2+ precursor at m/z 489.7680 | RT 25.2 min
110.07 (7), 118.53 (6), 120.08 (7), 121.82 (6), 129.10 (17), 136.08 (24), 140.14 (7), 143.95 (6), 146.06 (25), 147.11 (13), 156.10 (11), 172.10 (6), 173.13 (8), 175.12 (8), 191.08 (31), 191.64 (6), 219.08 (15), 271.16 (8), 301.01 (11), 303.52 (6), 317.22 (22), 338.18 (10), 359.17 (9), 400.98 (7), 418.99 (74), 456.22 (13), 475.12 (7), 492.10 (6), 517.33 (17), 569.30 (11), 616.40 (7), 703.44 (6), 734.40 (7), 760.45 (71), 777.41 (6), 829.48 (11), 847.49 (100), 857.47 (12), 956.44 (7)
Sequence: MSGSVK[Lactyl]GLK, 0.90
Mods: lactylation on K6; Calculated monoisotopic mass: 977.5216 Da; Explained intensity: 49%; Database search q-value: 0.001; Observed mass: 977.521 Da; Specificity: one end was not made by the enzyme; Order not shown by the fragments: G7-L8
Explained peaks:
y8: 847.49
y7: 760.45
a2: 191.08
y3: 317.22
y4: 517.33
y1-H2O: 129.10
b2: 219.08
y1: 147.11
y8-H2O: 829.48
y5: 616.40
y6: 703.44

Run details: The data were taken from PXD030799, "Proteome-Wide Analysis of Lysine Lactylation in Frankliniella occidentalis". Taxon: Frankliniella sp. BIOUG14947-G11. The sample: material: whole insect; extract: anti-lactyllysine immunoaffinity enrichment. Digestion enzyme: trypsin. Fragmentation was carried out by HCD, with Q Exactive HF as the instrument.